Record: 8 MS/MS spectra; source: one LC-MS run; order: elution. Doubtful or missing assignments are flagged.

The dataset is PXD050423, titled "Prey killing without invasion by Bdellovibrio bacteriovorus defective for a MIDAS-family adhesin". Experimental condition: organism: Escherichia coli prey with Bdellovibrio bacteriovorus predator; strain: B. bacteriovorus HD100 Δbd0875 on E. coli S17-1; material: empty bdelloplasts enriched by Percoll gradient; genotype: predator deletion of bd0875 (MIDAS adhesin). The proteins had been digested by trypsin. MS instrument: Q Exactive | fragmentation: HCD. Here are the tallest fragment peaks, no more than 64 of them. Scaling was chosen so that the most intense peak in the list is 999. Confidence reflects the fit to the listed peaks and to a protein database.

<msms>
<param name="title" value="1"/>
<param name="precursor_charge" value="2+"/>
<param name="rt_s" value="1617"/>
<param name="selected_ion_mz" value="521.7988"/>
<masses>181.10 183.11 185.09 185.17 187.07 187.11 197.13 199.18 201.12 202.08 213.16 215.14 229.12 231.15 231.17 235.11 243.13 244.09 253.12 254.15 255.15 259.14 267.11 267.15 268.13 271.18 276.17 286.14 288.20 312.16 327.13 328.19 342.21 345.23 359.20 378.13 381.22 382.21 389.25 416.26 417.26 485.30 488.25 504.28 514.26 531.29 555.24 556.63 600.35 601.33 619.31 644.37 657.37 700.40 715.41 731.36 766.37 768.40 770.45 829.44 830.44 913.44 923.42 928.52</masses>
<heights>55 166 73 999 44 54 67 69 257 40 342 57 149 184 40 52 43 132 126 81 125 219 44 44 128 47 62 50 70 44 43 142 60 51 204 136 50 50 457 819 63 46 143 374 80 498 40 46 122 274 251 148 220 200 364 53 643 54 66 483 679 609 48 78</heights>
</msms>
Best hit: LVDAIN[Deamidated]QLR (98%)
Assigned peaks: 185.17 a2 | 213.16 b2 | 271.18 y2-NH3 | 286.14 VDA internal | 288.20 y2 | 328.19 b3 | 416.26 y3 | 514.26 y4-NH3 | 531.29 y4 | 644.37 y5 | 715.41 y6 | 830.44 y7

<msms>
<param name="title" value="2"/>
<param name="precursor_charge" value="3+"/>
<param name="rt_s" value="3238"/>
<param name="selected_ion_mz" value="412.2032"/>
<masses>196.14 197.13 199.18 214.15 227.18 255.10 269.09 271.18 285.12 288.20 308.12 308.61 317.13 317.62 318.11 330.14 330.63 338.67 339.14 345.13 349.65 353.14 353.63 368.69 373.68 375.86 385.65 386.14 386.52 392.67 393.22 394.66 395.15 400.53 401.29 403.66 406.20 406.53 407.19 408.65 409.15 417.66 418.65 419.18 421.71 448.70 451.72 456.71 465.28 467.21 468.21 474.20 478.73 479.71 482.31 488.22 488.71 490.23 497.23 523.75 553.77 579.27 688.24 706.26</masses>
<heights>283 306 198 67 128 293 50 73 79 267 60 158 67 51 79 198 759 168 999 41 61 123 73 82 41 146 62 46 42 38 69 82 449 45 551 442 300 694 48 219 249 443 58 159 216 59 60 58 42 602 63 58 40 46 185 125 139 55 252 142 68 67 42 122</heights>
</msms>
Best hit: QLPC[Carbamidomethyl]PAELLR, carrying a calcium ion in place of two protons (+37.947 Da) at an undetermined site (90%)
Assigned peaks: 214.15 a2 | 271.18 y2-NH3 | 288.20 y2 | 368.69 y6²⁺ | 401.29 y3 | 406.20 p-H2O³⁺ | 406.53 p-NH3³⁺ | 448.70 y7²⁺ | 488.22 y8-H2O²⁺ | 488.71 y8-NH3²⁺ | 497.23 y8²⁺ | 553.77 y9²⁺

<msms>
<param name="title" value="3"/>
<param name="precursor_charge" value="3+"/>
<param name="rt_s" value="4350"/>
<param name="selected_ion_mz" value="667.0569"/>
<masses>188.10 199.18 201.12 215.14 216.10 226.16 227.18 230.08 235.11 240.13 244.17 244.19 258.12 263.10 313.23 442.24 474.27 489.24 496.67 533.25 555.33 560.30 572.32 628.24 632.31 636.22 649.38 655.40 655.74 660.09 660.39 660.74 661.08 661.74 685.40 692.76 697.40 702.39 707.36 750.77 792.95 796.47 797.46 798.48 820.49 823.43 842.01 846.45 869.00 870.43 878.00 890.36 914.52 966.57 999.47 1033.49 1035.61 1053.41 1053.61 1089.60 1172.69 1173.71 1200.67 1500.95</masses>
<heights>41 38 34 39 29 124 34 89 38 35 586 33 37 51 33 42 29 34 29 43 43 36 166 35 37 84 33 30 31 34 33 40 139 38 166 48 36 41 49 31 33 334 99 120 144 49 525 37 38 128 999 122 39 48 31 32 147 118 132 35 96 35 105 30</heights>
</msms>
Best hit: VAGIRAVEIGSFLLGRDPK at M+1 (99%)
Assigned peaks: 199.18 LL-CO internal | 226.16 y2-H2O | 227.18 LL internal | 235.11 SF internal | 244.17 y2 | 442.24 LGRD internal | 572.32 y5 | 685.40 y6 | 796.47 b8 | 798.48 y7 | 820.49 b16²⁺ | 869.00 b17-H2O²⁺ | 878.00 b17²⁺ | 914.52 y17²⁺ | 966.57 b10 | 1035.61 b11-H2O | 1053.61 b11 | 1089.60 y10 | 1172.69 a12 | 1200.67 b12

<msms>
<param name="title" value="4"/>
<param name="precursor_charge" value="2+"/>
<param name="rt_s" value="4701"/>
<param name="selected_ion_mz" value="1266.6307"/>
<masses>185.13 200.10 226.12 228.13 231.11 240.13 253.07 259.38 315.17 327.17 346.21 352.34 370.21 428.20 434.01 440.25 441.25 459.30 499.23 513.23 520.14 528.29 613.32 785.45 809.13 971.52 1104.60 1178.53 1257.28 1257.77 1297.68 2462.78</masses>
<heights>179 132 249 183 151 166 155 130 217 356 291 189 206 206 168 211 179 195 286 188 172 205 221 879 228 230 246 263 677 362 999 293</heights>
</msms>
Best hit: GLGSMIAVEFNDPQTGEPSAAIAQK at M+1 (90%)
Assigned peaks: 228.13 b3 | 315.17 b4 | 327.17 PQT internal | 346.21 y3 | 428.20 b5-H2O | 440.25 PSAAI internal | 459.30 y4 | 513.23 PQTGE internal | 785.45 y8 | 971.52 y10 | 1297.68 y13

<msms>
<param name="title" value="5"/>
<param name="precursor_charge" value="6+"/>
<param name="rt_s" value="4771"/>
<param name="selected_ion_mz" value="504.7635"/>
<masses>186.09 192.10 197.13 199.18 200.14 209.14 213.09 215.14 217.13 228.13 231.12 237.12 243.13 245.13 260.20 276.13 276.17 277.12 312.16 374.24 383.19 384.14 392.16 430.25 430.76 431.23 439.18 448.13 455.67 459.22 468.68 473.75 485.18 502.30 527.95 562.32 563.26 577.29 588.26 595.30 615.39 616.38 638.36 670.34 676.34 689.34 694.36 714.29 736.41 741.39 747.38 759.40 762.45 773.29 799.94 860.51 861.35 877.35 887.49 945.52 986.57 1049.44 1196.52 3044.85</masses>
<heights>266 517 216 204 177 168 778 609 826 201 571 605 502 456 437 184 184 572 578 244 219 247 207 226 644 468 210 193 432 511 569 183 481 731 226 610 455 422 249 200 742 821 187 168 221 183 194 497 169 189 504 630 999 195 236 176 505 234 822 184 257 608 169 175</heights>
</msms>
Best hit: ATYTQTHMDFIIEAFKHVKENAANIK at M+3 (90%)
Assigned peaks: 260.20 y2 | 374.24 y3 | 562.32 y10²⁺ | 741.39 y7-H2O | 759.40 y7 | 799.94 y14²⁺ | 887.49 y8 | 986.57 y9 | 1049.44 b9 | 1196.52 b10

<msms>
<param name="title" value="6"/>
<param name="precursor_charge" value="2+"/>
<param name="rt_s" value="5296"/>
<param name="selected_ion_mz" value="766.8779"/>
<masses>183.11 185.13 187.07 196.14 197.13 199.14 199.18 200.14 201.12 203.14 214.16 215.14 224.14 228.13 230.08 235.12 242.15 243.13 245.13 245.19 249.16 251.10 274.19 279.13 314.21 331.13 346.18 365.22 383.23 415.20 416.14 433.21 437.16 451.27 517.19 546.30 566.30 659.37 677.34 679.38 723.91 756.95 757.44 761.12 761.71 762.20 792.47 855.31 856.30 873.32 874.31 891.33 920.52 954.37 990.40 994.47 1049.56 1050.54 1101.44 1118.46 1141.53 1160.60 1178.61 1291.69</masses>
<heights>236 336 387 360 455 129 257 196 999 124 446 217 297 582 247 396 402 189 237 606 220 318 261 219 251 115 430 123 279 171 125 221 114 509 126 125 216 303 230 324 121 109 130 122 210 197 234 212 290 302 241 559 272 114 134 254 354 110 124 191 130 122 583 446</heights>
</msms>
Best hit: DANDTGSTEVQVALL (99%)
Assigned peaks: 187.07 b2 | 245.19 y2 | 416.14 b4 | 517.19 b5 | 873.32 b9-H2O | 874.31 b9-NH3 | 891.33 b9 | 990.40 b10 | 1101.44 b11-NH3 | 1118.46 b11

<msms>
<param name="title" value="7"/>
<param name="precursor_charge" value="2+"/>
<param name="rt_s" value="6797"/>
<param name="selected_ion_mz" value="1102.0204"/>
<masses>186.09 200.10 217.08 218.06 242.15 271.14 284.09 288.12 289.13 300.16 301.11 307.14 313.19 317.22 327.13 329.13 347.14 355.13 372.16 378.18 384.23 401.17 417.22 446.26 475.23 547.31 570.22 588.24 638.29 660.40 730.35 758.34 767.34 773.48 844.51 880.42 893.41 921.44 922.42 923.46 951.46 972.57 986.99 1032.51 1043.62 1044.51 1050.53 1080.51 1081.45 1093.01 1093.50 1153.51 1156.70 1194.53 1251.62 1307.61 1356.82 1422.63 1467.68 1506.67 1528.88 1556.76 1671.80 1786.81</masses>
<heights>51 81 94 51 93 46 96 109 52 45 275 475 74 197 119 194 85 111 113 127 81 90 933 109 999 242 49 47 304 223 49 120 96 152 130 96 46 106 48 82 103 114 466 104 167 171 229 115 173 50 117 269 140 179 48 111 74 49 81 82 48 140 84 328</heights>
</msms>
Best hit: unassigned

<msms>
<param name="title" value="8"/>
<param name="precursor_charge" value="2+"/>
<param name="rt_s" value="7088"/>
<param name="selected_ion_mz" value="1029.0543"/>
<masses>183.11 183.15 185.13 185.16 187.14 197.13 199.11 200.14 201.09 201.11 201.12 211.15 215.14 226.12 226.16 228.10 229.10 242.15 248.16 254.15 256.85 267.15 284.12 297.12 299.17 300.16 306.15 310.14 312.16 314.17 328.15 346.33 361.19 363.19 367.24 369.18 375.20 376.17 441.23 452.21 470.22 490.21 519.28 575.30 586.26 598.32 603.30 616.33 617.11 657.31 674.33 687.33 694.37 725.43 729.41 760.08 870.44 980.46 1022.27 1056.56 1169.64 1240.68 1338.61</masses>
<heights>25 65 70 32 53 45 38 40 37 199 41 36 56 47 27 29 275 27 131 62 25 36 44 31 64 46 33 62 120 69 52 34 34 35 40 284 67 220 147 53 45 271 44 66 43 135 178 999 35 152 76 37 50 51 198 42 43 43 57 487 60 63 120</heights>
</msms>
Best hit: TLPMFNLAIPTELPGVDTK (99%)
Assigned peaks: 187.14 a2 | 197.13 b2-H2O | 215.14 b2 | 248.16 y2 | 254.15 PGV internal | 299.17 NLA internal | 310.14 PTE-H2O internal | 328.15 PTE internal | 363.19 y3 | 367.24 LPGV internal | 369.18 PGVD internal | 375.20 FNL internal | 376.17 PMF internal | 441.23 IPTE internal | 470.22 PGVDT internal | 490.21 PMFN internal | 519.28 y5 | 598.32 y6-H2O | 603.30 PMFNL internal | 616.33 y6 | 674.33 PMFNLA internal | 729.41 y7 | 1056.56 y10 | 1169.64 y11 | 1240.68 y12